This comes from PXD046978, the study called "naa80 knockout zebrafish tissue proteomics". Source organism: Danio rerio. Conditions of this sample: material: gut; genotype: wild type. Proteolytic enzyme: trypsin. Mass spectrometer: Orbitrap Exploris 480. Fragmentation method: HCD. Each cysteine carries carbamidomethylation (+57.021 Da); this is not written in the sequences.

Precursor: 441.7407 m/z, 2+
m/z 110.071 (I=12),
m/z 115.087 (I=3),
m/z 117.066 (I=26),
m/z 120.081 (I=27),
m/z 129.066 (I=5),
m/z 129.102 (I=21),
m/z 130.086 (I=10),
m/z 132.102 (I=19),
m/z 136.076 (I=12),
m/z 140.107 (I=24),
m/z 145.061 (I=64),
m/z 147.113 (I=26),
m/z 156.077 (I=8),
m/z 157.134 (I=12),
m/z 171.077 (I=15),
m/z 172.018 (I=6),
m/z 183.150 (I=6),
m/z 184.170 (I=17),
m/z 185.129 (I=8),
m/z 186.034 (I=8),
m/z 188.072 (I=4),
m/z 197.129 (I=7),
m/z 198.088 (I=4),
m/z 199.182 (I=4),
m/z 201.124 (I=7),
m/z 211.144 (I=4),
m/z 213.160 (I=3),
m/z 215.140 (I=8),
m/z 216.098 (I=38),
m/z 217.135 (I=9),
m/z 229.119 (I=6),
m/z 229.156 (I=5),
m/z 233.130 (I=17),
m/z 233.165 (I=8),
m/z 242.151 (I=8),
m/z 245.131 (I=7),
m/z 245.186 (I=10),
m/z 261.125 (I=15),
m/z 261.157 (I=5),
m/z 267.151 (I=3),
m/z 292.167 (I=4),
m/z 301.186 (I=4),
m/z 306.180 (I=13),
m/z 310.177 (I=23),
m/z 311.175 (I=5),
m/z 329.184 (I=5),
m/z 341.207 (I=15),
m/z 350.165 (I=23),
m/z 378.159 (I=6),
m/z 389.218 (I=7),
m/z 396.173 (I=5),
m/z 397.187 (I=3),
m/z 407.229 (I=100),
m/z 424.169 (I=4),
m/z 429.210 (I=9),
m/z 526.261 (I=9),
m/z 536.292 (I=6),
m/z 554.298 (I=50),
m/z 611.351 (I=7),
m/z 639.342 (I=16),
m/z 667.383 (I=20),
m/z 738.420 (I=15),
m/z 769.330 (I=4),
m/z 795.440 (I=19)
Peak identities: 117.07 a2; 120.08 Imm-F; 129.07 internal GA; 129.10 y1-H2O; 130.09 y1-NH3; 136.08 Imm-Y; 145.06 b2; 147.11 y1; 157.13 internal AL-CO; 185.13 internal AL; 198.09 b3-H2O; 216.10 b3; 217.14 internal FP-CO; 233.13 internal PY-CO; 242.15 internal GAL; 245.13 internal FP; 261.13 internal PY; 292.17 y2-H2O; 301.19 a4; 310.18 y2; 311.18 b4-H2O; 329.18 b4; 389.22 y3-H2O; 407.23 y3; 554.30 y4; 667.38 y5; 738.42 y6; 795.44 y7
Sequences that fit:
1. SGALFPYK | 99%
Modified residues: none
Chemical formula: C43H63N9O11
Monoisotopic mass: 881.4647 Da
Explained intensity: 64%
Backbone bonds with an ion: 7 of 7
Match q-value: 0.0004